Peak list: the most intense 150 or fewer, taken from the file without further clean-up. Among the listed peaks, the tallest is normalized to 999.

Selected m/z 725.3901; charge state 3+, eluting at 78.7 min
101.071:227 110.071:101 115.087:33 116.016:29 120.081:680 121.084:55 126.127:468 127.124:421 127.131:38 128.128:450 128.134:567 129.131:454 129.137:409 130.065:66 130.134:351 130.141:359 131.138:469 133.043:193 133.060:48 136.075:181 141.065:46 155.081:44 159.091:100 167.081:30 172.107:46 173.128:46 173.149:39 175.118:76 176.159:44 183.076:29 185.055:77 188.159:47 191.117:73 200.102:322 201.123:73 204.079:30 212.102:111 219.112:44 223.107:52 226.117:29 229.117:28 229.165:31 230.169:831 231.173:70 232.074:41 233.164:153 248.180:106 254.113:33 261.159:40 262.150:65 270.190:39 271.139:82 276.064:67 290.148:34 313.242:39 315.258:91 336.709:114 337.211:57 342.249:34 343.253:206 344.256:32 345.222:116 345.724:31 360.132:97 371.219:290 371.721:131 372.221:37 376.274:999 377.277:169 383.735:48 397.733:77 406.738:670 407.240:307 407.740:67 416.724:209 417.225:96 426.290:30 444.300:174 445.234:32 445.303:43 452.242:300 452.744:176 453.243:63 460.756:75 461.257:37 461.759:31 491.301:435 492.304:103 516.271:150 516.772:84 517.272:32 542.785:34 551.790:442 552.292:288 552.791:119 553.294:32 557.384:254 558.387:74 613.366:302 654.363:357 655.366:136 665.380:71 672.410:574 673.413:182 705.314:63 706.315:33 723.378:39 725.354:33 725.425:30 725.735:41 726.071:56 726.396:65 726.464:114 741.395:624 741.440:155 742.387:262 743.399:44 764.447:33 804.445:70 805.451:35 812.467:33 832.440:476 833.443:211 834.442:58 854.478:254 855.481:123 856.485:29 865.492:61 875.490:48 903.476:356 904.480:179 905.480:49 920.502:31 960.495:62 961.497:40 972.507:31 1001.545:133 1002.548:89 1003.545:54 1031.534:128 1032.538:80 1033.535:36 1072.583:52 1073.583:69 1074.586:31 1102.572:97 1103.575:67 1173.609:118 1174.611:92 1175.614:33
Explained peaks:
376.274 y1 +K[+229.1629]
491.301 y2 +D
654.363 y3 +Y
741.395 y4 +S
854.478 y5 +I
1001.545 y6 +F
1072.583 y7 +A
343.253 b1 +[+229.1629]-I
444.300 b2 +T
557.384 b3 +L
672.410 b4 +D
832.440 b5 +C[+57.0215]
903.476 b6 +A
1031.534 b7 +Q
1102.572 b8 +A
1173.609 b9 +A
723.378 y4-H2O
426.290 b2-H2O
315.258 a1
804.445 a5
1003.545 a7
172.107 AQ-CO internal
173.128 IS-CO internal
191.117 AF-CO internal
200.102 AQ internal
201.123 IS internal
204.079 C[+57.0215]A-CO internal
219.112 AF internal
229.117 LD internal
232.074 C[+57.0215]A internal
233.164 FI-CO internal
261.159 FI internal
271.139 AQA internal
276.064 DC[+57.0215] internal
290.148 AAF internal
360.132 C[+57.0215]AQ internal
101.071 immonium Q
120.081 immonium F
133.043 immonium C(cam)
136.075 immonium Y
230.169 intact tag
126.127 reporter
127.124 reporter
127.131 reporter
128.128 reporter
128.134 reporter
129.131 reporter
129.137 reporter
130.134 reporter
130.141 reporter
131.138 reporter
121.084 immonium F 13C
231.173 intact tag 13C
344.256 b1 13C
377.277 y1 13C
445.303 b2 13C
492.304 y2 13C
558.387 b3 13C
655.366 y3 13C
673.413 b4 13C
805.451 a5 13C
833.443 b5 13C
834.442 b5 13C2
855.481 y5 13C
856.485 y5 13C2
904.480 b6 13C
905.480 b6 13C2
1002.548 y6 13C
1032.538 b7 13C
1033.535 b7 13C2
1073.583 y7 13C
1074.586 y7 13C2
1103.575 b8 13C
1174.611 b9 13C
1175.614 b9 13C2
Candidate sequences:
1. [+229.1629]-ITLDC[+57.0215]AQAAFISYDK[+229.1629] (confidence 99%)
Modifications: a TMT 6/10/11-plex tag on the N-terminus, carbamidomethylation on C5 and a TMT 6/10/11-plex tag on K15
Formula: C92[13C]8H158N20[15N]2O29S
Theoretical neutral mass: 2173.1495 Da
Mass error: -0.5 ppm
Explained intensity: 68%
Bond coverage: 14 of 14
Taxon: Mus musculus

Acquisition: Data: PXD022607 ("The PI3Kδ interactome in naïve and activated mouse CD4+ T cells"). The sample is from Mus musculus. Protease for the digest: trypsin. The measurements used Q Exactive Plus as the mass spectrometer and HCD for fragmentation.